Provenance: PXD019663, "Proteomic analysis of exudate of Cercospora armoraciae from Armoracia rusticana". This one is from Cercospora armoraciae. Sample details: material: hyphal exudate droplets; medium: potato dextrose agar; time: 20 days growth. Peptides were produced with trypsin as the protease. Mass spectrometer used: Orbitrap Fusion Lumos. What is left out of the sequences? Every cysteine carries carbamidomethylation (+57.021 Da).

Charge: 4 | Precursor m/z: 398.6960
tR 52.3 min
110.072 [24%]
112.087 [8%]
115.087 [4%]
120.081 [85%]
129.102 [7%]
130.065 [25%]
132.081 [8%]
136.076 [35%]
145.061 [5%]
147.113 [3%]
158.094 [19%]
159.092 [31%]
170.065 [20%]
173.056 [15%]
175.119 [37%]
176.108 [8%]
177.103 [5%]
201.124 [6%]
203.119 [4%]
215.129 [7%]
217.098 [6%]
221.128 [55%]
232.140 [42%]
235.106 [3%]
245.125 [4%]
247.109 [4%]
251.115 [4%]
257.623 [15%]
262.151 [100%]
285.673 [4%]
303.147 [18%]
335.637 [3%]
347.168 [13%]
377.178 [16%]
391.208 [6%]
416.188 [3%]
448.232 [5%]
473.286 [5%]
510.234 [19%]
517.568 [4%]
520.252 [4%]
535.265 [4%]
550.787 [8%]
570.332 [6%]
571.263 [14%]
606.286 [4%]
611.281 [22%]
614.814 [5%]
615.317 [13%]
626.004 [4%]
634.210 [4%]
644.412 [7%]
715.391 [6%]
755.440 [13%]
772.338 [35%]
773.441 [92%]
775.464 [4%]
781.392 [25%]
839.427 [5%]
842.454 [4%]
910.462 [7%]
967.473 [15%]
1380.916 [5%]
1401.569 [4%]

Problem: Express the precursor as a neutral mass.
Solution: The neutral mass is 1590.755 Da, from (m/z − 1.00728) × 4.

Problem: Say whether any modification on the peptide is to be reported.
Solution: No modification to report.

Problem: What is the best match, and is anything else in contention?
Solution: TFDGAYRPLGHDSR - 99%

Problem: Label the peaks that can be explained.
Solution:
262.151  y(2)
120.081  Imm-F
221.128  a(2)
175.119  y(1)
136.076  Imm-Y
781.392  y(7)
110.072  Imm-H
158.094  y(1)-NH3
377.178  y(3)
257.623  y(4)^2+
173.056  int(DG)
571.263  y(5)
112.087  Imm-R-NH3
550.787  y(9)^2+
391.208  int(AYR)
448.232  int(GAYR)
145.061  int(DG-CO)
614.814  y(11)^2+
245.125  y(2)-NH3
520.252  int(PLGHD)
235.106  int(AY)

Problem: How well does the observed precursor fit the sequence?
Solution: m/z (calc) = 398.6958; error = +0.6 ppm.

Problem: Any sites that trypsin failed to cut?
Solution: None.

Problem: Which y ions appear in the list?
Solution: y1, y2, y3, y4, y5, y7, y9 and y11.

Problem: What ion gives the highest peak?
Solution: The ion observed at m/z 262.151 is y(2). It represents the last 2 residues (SR), charge 1+.